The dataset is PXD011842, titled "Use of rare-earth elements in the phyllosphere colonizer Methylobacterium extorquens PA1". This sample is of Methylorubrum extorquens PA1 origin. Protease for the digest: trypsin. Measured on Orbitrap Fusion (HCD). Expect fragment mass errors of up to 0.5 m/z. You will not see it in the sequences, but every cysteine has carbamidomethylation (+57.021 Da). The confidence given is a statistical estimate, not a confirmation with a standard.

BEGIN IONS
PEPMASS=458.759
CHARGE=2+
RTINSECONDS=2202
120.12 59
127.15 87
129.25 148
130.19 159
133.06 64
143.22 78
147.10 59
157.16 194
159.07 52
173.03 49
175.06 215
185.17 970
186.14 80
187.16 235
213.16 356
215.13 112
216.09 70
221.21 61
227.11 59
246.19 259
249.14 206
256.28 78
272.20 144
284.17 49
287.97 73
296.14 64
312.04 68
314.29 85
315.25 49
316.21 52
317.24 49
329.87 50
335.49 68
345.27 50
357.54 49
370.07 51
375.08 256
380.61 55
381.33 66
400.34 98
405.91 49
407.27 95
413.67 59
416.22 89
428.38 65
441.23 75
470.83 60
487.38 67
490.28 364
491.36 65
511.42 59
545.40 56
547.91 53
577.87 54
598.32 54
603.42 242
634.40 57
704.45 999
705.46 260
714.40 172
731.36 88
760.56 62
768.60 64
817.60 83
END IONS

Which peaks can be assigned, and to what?
175.06 y1 | 246.19 y2 | 490.28 y4 | 603.42 y5 | 704.45 y6 | 817.60 y7 | 213.16 b2 | 314.29 b3 | 157.16 y1-H2O | 400.34 y7-H2O^2 | 185.17 a2 | 491.36 y4 isotope | 705.46 y6 isotope

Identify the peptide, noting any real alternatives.
1. VLTLDEAR [0.99]

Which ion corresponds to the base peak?
m/z 704.45 is y6: the last 6 residues (TLDEAR), charge 1+.

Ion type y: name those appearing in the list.
y1, y2, y4, y5, y6 and y7.

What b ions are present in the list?
b2 and b3.